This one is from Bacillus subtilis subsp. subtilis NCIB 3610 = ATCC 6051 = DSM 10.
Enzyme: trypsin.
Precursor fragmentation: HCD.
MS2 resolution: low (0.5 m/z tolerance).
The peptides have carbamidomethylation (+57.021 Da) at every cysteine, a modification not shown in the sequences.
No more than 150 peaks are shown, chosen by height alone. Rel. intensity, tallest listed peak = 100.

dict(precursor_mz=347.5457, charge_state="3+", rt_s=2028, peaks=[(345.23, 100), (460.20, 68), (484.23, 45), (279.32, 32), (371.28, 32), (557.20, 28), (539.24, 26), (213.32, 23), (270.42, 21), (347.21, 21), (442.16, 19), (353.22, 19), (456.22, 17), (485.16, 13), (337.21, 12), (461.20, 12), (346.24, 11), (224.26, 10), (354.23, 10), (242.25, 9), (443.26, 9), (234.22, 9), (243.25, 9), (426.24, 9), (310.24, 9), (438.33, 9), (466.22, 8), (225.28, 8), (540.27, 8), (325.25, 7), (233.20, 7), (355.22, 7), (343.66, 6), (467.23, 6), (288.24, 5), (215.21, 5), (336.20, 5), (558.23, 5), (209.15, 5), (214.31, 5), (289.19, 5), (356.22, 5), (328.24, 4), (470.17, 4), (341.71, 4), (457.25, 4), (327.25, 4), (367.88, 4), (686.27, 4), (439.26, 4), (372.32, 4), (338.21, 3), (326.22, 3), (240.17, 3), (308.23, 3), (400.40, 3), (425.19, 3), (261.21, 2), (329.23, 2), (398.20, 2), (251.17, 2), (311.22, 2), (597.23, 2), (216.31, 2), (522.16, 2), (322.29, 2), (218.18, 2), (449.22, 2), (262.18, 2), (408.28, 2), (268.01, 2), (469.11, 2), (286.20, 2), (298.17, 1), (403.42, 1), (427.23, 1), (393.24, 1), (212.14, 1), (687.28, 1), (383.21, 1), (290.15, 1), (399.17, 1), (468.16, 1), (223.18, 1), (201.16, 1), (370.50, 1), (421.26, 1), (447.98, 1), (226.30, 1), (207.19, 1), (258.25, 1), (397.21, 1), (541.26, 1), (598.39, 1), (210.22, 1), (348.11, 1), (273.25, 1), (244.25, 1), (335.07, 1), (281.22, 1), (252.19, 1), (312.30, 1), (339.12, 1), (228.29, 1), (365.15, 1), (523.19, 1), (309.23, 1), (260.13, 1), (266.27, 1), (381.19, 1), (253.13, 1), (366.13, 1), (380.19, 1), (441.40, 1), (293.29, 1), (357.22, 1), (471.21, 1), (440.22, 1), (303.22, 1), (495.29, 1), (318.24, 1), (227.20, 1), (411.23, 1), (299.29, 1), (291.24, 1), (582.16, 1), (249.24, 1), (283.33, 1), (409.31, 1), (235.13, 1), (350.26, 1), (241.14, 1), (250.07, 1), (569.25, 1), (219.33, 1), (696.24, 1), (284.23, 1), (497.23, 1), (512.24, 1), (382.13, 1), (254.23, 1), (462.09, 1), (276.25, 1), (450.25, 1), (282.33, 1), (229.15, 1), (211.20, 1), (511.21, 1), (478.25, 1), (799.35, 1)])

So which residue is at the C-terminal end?
That is lysine (K).

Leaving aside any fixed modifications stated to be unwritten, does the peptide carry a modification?
No, there is none to report.

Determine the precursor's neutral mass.
Applying (m/z − 1.00728) × 3 yields 1039.615 Da.

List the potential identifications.
QILFIHAAK - 99%

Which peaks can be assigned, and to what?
{"242.25": "b_2", "270.42": "y_5++", "327.25": "a_3", "337.21": "b_3-H2O", "343.66": "y_6++", "400.40": "y_7++", "426.24": "y_4", "427.23": "y_4 iso1", "484.23": "b_4-H2O", "485.16": "b_4-H2O iso1", "539.24": "y_5", "540.27": "y_5 iso1", "686.27": "y_6", "687.28": "y_6 iso1"}

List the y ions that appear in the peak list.
y4, y5, y6 and y7.

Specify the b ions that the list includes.
b2.

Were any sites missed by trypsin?
None were missed.